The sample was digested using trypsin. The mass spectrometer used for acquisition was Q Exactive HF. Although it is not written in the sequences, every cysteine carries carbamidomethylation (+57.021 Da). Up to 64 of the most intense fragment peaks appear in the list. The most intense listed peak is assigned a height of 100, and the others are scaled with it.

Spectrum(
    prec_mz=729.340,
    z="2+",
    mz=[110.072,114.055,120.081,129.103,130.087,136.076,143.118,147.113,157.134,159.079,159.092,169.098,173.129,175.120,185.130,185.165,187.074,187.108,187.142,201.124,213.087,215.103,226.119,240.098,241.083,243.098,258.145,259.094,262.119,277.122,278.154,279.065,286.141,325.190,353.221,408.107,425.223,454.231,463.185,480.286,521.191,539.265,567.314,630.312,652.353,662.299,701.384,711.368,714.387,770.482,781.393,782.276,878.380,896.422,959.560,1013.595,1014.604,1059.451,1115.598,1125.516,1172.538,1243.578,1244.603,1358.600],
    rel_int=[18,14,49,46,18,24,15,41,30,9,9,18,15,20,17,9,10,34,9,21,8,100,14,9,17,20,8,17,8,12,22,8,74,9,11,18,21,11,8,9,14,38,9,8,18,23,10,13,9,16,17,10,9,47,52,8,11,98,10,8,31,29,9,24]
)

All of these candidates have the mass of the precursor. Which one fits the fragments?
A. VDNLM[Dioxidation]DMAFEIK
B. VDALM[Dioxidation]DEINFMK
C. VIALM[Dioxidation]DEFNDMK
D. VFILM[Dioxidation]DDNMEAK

Answer: B (VDALM[Dioxidation]DEINFMK). Matched b and y ions per candidate: 4 for A, 13 for B, 3 for C and 2 for D.

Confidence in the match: fairly confident
Assigned peaks: imm(F) = 120.08 | y(1)-18 = 129.10 | y(1)-17 = 130.09 | y(1) = 147.11 | int(AL-28) = 157.13 | int(AL) = 185.13 | int(DA) = 187.07 | a(2) = 187.11 | b(2) = 215.10 | a(3) = 258.15 | int(NF) = 262.12 | int(LM[Dioxidation]) = 277.12 | y(2) = 278.15 | int(M[Dioxidation]D) = 279.07 | b(3) = 286.14 | int(M[Dioxidation]DE) = 408.11 | y(3) = 425.22 | int(DALM[Dioxidation]) = 463.19 | int(LM[Dioxidation]DE) = 521.19 | y(4) = 539.27 | y(5) = 652.35 | y(6) = 781.39 | y(7) = 896.42 | y(8) = 1059.45 | y(9) = 1172.54 | y(10) = 1243.58 | y(11) = 1358.60